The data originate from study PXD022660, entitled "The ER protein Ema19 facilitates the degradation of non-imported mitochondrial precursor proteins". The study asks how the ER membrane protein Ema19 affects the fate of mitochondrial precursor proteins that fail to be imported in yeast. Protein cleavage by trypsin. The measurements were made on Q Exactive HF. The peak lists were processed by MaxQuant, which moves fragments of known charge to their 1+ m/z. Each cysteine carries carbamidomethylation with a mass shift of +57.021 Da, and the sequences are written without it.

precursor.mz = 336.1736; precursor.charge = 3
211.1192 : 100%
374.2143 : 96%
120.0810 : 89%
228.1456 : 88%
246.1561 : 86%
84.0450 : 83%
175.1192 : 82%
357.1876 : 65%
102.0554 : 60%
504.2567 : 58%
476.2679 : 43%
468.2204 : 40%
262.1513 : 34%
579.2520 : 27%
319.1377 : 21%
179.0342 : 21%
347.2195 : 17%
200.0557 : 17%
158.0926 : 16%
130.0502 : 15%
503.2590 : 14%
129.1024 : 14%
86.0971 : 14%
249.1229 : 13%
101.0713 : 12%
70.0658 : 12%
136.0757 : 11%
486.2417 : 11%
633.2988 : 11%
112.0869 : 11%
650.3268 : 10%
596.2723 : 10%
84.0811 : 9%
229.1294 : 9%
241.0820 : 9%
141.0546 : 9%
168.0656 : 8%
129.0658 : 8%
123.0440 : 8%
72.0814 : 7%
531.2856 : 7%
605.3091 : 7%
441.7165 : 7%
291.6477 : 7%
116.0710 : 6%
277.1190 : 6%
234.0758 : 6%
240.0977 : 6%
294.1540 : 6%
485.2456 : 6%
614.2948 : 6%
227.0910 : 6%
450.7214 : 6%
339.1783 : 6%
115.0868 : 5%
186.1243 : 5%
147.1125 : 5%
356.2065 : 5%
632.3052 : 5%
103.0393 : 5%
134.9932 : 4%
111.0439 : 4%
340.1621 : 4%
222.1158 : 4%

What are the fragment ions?
175.1192: y1 +R, 246.1561: y2 +A, 374.2143: y3 +Q, 503.2590: y4 +E, 632.3052: y5 +E, 228.1456: b2 +AR, 504.2567: b4 +FE, 633.2988: b5 +E, 158.0926: y1-NH3, 229.1294: y2-NH3, 356.2065: y3-H2O, 357.1876: y3-NH3, 485.2456: y4-H2O, 614.2948: y5-H2O, 211.1192: b2-NH3, 486.2417: b4-H2O, 347.2195: a3, 605.3091: a5, 249.1229: internal-FE-CO, 277.1190: internal-FE, 84.0450: imm. E-H2O, 101.0713: imm. Q, 102.0554: imm. E, 112.0869: imm. R-NH3, 120.0810: imm. F

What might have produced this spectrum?
ARFEEQAR, probability 99%

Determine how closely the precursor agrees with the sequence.
The deviation from the calculated m/z of 336.1737 is -0.2 ppm.